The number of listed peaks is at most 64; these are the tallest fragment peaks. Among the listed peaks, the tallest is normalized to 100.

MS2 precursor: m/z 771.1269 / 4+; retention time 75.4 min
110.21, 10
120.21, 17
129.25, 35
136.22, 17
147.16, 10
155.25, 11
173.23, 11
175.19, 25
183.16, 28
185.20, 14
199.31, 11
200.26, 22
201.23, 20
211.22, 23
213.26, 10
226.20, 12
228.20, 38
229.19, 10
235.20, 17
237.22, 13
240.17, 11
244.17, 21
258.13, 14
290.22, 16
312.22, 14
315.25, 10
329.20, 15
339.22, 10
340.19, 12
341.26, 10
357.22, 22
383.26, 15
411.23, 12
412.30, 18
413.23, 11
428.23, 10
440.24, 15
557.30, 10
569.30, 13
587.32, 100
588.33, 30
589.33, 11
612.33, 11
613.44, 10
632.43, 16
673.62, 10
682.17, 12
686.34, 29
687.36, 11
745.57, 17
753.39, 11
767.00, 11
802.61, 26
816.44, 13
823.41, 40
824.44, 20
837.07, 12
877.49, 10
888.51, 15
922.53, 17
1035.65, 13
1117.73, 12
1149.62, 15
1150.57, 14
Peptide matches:
1. LNEAEQVLDM[+15.9949]FGDHFGLNIVHVPAEDR - 99%
PTMs: oxidation on M10
Chemical formula: C135H205N37O44S
Error: +4.0 ppm
Bonds covered: 12 of 26
From protein: GMP synthase [glutamine-hydrolyzing] (guaA, P64295)
Taxon: Escherichia coli
Order not shown by the fragments: L1-N2, Q6-D13, H14-L17, N18-I19, P23-E25
What each peak is: 110.21 -> immonium H, 120.21 -> immonium F, 175.19 -> y1, 200.26 -> a2, 228.20 -> b2, 290.22 -> y2, 329.20 -> a3, 339.22 -> b3-H2O, 340.19 -> b3-NH3, 357.22 -> b3, 411.23 -> b4-NH3, 412.30 -> y7++, 428.23 -> b4, 557.30 -> b5, 569.30 -> y5-H2O, 587.32 -> y5, 588.33 -> y5 M+1, 686.34 -> y6, 687.36 -> y6 M+1, 802.61 -> y14++, 823.41 -> y7, 824.44 -> y7 M+1, 888.51 -> y16++ or b24+++, 922.53 -> y8, 1035.65 -> y9 or y18++, 1149.62 -> y10, 1150.57 -> y10 M+1

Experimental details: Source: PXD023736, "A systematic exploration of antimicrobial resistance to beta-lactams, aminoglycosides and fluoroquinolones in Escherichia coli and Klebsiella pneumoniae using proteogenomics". The material is from Escherichia coli. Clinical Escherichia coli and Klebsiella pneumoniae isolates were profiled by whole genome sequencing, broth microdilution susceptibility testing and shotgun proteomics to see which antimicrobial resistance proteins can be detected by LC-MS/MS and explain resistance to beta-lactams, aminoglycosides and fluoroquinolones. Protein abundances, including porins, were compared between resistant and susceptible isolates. Conditions of this sample: material: cell pellet; medium: Mueller-Hinton II broth; time: overnight culture. The digest was prepared with trypsin. Instrument and fragmentation method: Orbitrap Fusion Lumos, HCD. Fragment m/z values are accurate only to about 0.5.